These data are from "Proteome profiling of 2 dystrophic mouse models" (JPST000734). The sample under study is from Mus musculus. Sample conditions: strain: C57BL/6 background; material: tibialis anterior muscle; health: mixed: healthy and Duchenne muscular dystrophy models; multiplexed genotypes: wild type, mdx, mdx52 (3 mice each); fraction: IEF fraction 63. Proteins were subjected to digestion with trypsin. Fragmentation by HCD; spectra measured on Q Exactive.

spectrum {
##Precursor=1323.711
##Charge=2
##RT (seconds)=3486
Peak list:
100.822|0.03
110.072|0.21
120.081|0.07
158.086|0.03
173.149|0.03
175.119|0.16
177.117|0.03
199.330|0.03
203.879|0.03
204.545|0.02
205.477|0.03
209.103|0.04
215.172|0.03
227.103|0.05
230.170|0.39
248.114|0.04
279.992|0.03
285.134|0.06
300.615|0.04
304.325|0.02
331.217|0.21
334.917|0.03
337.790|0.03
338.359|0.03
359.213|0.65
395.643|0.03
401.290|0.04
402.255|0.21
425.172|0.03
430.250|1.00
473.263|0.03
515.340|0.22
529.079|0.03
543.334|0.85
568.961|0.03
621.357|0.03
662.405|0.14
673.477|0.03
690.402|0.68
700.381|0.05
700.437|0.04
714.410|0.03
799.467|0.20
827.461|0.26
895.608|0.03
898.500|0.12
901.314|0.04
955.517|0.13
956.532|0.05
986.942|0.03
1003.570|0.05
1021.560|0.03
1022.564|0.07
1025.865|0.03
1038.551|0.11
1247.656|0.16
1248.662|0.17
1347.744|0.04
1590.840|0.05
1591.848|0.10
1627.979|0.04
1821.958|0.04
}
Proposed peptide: [TMT6plex]-EAIFHAGTPFVPESFSGLELLR
P(correct): 99%
Could also be: none
Calculated monoisotopic mass: 2645.4056 Da
Bond coverage: 13 of 21
Protein match: Myozenin-3 (Myoz3, Q8R4E4)
Position in protein: 202-223
Measured neutral mass: 2645.407 Da
Peak identities: 175.119 [y1]; 401.290 [y3]; 700.437 [y6]; 1021.560 [y9]; 1247.656 [y11]; 1590.840 [y14]; 359.213 [b1]; 430.250 [b2]; 543.334 [b3]; 690.402 [b4]; 827.461 [b5]; 898.500 [b6]; 955.517 [b7]; 700.381 [b11++]; 1038.551 [b8-H2O]; 331.217 [a1]; 402.255 [a2]; 515.340 [a3]; 662.405 [a4]; 799.467 [a5]; 209.103 [internal HA]; 227.103 [internal PE]; 285.134 [internal FH]; 110.072 [immonium H]; 120.081 [immonium F]; 230.170 [tag ion]; 1248.662 [y11 iso1]; 1591.848 [y14 iso1]